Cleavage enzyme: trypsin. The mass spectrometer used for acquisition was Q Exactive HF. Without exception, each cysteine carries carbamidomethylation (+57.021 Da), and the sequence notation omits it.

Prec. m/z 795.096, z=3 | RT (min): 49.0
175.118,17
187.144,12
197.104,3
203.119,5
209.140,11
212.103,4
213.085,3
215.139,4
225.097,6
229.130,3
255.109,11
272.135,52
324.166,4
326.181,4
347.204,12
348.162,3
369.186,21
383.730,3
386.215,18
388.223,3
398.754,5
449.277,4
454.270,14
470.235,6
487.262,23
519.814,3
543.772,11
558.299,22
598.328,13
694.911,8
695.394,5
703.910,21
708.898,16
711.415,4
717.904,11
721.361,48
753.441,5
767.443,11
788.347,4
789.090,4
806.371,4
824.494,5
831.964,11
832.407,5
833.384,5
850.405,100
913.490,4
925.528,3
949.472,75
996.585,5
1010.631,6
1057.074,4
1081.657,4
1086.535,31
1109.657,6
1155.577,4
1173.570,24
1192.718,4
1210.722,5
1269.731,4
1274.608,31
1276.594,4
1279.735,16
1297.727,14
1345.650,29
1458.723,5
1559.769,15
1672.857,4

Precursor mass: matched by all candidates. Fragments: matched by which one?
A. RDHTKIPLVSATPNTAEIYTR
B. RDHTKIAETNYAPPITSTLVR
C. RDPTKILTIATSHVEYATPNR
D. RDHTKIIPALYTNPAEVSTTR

C

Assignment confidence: confident, 99%
Fragment annotation: 175.118 (y1), 187.144 (internal LT-CO), 197.104 (internal SH-CO), 212.103 (internal PN), 213.085 (internal DP), 215.139 (internal LT), 225.097 (internal SH), 255.109 (b2-NH3), 272.135 (b2), 324.166 (internal SHV), 347.204 (b6-H2O++), 369.186 (b3), 386.215 (y3), 454.270 (b8-H2O++), 470.235 (b4), 487.262 (y4), 519.814 (b9++), 543.772 (y9++), 558.299 (y5), 598.328 (b5), 708.898 (b13-H2O++), 711.415 (b6), 717.904 (b13++), 721.361 (y6), 767.443 (b14++), 789.090 (precursor-H2O+++), 824.494 (b7), 831.964 (b15++), 832.407 (y7-H2O), 833.384 (y7-NH3), 850.405 (y7), 913.490 (b16++), 925.528 (b8), 949.472 (y8), 1086.535 (y9), 1109.657 (b10), 1173.570 (y10), 1192.718 (b11-H2O), 1210.722 (b11), 1274.608 (y11), 1279.735 (b12-H2O), 1297.727 (b12), 1345.650 (y12), 1458.723 (y13), 1559.769 (y14), 1672.857 (y15)